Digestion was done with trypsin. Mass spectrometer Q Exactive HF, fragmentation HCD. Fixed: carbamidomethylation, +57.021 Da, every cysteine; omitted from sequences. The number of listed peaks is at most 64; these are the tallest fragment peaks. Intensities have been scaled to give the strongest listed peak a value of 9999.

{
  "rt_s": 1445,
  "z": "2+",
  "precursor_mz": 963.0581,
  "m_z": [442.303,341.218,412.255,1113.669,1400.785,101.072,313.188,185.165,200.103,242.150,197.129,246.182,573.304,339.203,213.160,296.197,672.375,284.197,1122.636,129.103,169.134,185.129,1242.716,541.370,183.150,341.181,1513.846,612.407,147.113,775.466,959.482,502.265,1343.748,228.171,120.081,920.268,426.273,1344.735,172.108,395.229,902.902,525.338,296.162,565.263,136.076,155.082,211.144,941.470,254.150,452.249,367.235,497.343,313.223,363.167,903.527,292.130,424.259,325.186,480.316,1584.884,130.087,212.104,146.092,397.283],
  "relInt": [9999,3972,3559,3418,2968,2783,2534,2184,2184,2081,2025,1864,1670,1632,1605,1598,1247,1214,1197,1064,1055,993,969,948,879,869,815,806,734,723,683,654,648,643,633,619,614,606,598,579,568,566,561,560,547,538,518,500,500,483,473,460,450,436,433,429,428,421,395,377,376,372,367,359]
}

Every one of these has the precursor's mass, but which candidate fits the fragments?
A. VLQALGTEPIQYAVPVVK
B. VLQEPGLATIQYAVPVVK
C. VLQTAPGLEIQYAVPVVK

Answer: A

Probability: 0.99
Marked peaks:
101.072 immonium Q
129.103 y1-H2O+
130.087 y1-NH3+
136.076 immonium Y
147.113 y1+
169.134 int(VP-CO)
172.108 int(QA-CO)
183.150 int(PI-CO)
185.129 int(AL)
185.165 a2+
197.129 int(VP)
200.103 int(QA)
211.144 int(PI)
213.160 b2+
228.171 y2-H2O+
242.150 int(LQ)
246.182 y2+
292.130 int(QY)
296.197 int(VPV)
313.188 int(LQA)
313.223 a3+
339.203 int(PIQ)
341.218 b3+
363.167 int(QYA)
367.235 int(AVPV)
395.229 b4-NH3+
412.255 b4+
426.273 int(LQAL)
442.303 y4+
497.343 a5+
502.265 int(PIQY)
525.338 b5+
541.370 y5+
573.304 int(PIQYA)
612.407 y6+
672.375 y12++
775.466 y7+
903.527 y8+
1113.669 y10+
1242.716 y11+
1343.748 y12+
1400.785 y13+
1513.846 y14+
1584.884 y15+